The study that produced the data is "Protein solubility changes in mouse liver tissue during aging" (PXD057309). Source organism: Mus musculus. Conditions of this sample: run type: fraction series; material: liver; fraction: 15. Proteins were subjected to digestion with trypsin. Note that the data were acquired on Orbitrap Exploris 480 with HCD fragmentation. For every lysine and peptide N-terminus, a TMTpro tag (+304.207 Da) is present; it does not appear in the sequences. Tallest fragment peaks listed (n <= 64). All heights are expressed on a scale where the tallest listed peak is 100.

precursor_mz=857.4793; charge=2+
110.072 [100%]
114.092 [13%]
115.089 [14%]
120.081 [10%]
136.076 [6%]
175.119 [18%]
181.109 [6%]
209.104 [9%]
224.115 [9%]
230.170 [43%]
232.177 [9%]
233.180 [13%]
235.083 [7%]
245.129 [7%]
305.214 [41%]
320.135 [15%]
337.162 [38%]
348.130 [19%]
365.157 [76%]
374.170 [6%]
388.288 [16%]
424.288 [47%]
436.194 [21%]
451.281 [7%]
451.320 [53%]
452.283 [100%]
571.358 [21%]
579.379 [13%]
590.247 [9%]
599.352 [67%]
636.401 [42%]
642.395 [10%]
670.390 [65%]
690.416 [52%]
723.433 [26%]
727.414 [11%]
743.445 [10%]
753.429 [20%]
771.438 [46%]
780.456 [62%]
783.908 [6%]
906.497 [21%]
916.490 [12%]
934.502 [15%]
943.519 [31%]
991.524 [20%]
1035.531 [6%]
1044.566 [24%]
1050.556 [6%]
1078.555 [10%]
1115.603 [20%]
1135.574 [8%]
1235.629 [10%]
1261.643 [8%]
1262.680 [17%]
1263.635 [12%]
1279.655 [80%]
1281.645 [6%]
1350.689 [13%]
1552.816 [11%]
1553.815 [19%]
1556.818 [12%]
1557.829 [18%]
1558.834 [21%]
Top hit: FFATYGSGQK - 99%
Elemental formula: C68[13C]14H122N14[15N]4O21
Calculated monoisotopic mass: 1712.9383 Da
Mass error: +3.4 ppm
Bond coverage: 9 of 9
Protein: Small ribosomal subunit protein mS23 (Mrps23, Q8VE22)
Residues: 74-83
Neutral mass: 1712.944 Da
Order not fixed by the main ion series: none
Annotation:
110.072 [100%] = none
114.092 [13%] = none
115.089 [14%] = none
120.081 [10%] = imm. F
136.076 [6%] = imm. Y
175.119 [18%] = none
181.109 [6%] = none
209.104 [9%] = none
224.115 [9%] = none
230.170 [43%] = none
232.177 [9%] = none
233.180 [13%] = none
235.083 [7%] = none
245.129 [7%] = none
305.214 [41%] = intact tag
320.135 [15%] = none
337.162 [38%] = none
348.130 [19%] = none
365.157 [76%] = none
374.170 [6%] = none
388.288 [16%] = none
424.288 [47%] = a1
436.194 [21%] = none
451.281 [7%] = none
451.320 [53%] = y1
452.283 [100%] = b1
571.358 [21%] = a2
579.379 [13%] = y2
590.247 [9%] = none
599.352 [67%] = b2
636.401 [42%] = y3
642.395 [10%] = a3
670.390 [65%] = b3
690.416 [52%] = none
723.433 [26%] = y4
727.414 [11%] = none
743.445 [10%] = a4
753.429 [20%] = b4-18
771.438 [46%] = b4
780.456 [62%] = y5
783.908 [6%] = none
906.497 [21%] = none
916.490 [12%] = b5-18
934.502 [15%] = b5
943.519 [31%] = y6
991.524 [20%] = b6
1035.531 [6%] = none
1044.566 [24%] = y7
1050.556 [6%] = a7
1078.555 [10%] = b7
1115.603 [20%] = y8
1135.574 [8%] = b8
1235.629 [10%] = none
1261.643 [8%] = none
1262.680 [17%] = y9
1263.635 [12%] = b9
1279.655 [80%] = none
1281.645 [6%] = none
1350.689 [13%] = none
1552.816 [11%] = none
1553.815 [19%] = none
1556.818 [12%] = none
1557.829 [18%] = none
1558.834 [21%] = none